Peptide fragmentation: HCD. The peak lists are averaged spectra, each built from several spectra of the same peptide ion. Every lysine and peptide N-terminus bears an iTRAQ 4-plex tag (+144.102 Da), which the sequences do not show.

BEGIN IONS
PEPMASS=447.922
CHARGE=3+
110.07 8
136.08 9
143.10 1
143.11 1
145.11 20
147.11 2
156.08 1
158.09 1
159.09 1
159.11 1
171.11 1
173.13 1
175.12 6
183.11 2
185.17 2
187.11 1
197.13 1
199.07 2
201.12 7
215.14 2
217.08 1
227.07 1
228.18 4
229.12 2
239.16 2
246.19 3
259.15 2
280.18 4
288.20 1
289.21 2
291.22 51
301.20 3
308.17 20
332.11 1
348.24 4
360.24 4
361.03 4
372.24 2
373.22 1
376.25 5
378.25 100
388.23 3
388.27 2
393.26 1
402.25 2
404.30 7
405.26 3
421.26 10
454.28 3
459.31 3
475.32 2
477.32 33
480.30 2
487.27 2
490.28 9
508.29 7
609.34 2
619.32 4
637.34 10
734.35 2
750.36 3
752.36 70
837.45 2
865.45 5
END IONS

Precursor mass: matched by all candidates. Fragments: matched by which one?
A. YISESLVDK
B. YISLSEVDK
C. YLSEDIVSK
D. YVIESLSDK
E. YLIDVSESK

Choice C, YLSEDIVSK. Matched b and y ion counts: 6 for A, 5 for B, 10 for C, 2 for D and 4 for E.

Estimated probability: 0.99
Fragment assignments: y1 at 291.22; y2 at 378.25; y3 at 477.32; y3^2 at 239.16; b1 at 308.17; b2 at 421.26; b3 at 508.29; b4 at 637.34; b5 at 752.36; b6 at 865.45; y2-18 at 360.24; y3-18 at 459.31; b3-18 at 490.28; b4-18 at 619.32; b5-18 at 734.35; a1 at 280.18; a2 at 393.26; a3 at 480.30; a4 at 609.34; a6 at 837.45; internal VS-28 at 159.11; internal LS-28 at 173.13; internal LS-18 at 183.11; internal VS at 187.11; internal SE-18 at 199.07; internal LS at 201.12; internal SE at 217.08; internal DI at 229.12; internal SED at 332.11; imm(Y) at 136.08; cleaved tag at 145.11